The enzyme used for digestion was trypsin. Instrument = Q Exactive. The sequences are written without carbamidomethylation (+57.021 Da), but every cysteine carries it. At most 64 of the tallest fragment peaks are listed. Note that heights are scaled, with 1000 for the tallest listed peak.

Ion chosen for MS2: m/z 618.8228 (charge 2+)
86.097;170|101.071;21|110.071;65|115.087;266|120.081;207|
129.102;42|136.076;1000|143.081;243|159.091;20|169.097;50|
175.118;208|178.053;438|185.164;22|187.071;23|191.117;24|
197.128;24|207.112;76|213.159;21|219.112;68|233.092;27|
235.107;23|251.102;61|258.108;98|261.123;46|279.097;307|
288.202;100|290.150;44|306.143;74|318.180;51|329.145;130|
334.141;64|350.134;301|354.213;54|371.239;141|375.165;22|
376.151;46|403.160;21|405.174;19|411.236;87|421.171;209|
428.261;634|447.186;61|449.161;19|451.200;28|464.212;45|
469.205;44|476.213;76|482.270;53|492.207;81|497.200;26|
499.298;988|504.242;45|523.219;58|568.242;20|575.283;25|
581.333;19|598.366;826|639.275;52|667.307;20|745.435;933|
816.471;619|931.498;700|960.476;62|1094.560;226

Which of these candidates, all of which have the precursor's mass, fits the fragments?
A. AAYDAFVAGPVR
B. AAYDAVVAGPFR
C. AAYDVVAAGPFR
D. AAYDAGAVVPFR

Option A, AAYDAFVAGPVR. Ion matches (b and y): 14 for A, 9 for B, 7 for C and 9 for D.

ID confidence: confident
Matched peaks: 175.118 (y1) | 371.239 (y3) | 428.261 (y4) | 499.298 (y5) | 598.366 (y6) | 745.435 (y7) | 816.471 (y8) | 931.498 (y9) | 1094.560 (y10) | 143.081 (b2) | 306.143 (b3) | 421.171 (b4) | 492.207 (b5) | 639.275 (b6) | 354.213 (y3-NH3) | 411.236 (y4-NH3) | 482.270 (y5-NH3) | 581.333 (y6-NH3) | 403.160 (b4-H2O) | 115.087 (a2) | 464.212 (a5) | 187.071 (int. DA) | 191.117 (int. AF-CO) | 197.128 (int. PV) | 207.112 (int. AY-CO) | 219.112 (int. AF) | 235.107 (int. AY) | 251.102 (int. YD-CO) | 279.097 (int. YD) | 318.180 (int. AFV) | 334.141 (int. DAF) | 350.134 (int. AYD) | 497.200 (int. YDAF) | 120.081 (imm F) | 136.076 (imm Y)